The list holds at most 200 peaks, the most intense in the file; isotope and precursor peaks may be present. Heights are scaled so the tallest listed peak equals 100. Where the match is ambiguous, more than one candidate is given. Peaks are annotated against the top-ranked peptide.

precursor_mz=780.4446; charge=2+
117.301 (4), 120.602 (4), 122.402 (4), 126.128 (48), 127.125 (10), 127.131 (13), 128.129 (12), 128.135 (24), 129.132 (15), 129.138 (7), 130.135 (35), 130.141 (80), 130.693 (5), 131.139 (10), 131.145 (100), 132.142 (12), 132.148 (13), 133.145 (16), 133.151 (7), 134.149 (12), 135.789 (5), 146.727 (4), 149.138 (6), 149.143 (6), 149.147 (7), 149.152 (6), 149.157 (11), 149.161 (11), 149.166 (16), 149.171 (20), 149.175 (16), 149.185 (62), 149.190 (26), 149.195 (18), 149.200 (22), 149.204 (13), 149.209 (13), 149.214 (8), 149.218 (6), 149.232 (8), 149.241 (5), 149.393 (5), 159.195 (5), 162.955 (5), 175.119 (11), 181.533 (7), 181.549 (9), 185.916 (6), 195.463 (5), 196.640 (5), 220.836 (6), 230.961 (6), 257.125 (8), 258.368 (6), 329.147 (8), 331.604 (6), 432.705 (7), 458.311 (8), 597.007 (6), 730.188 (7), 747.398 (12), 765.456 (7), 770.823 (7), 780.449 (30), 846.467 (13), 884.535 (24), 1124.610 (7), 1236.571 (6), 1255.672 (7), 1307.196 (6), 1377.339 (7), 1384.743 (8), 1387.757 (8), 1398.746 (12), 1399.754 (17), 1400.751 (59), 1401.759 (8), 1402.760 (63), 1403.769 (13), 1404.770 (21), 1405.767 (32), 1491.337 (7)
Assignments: [(175.119, "y1"), (458.311, "y4"), (884.535, "y8"), (747.398, "b4"), (846.467, "b5"), (1124.610, "y10-NH3"), (780.449, "precursor++"), (126.128, "tag reporter"), (127.125, "tag reporter"), (127.131, "tag reporter"), (128.129, "tag reporter"), (128.135, "tag reporter"), (129.132, "tag reporter"), (129.138, "tag reporter"), (130.135, "tag reporter"), (130.141, "tag reporter"), (131.139, "tag reporter"), (131.145, "tag reporter"), (132.142, "tag reporter"), (132.148, "tag reporter"), (133.145, "tag reporter"), (133.151, "tag reporter"), (134.149, "tag reporter")]
Candidates, best first:
1. [TMTpro]-NQEAVQQLLGR | 0.90
Elemental formula: C60[13C]7H115N19[15N]2O21 | Error: -0.4 ppm | Cleavages seen: 5 of 10 | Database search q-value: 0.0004 | Protein: Spectrin beta chain (Sptbn2, Q68FG2) | Location: 1263-1273 | Precursor neutral mass: 1558.875 Da | Residues the ladder does not order: N1-E3, L8-G10

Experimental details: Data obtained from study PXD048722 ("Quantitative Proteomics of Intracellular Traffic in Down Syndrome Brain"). The sample was prepared from Mus musculus. Sample details: strain: Ts65Dn x B6C3F1 offspring; material: cerebral cortex synaptic fraction; extract: Triton-insoluble synaptic fraction. Proteins were digested with trypsin. Spectra from Orbitrap Fusion.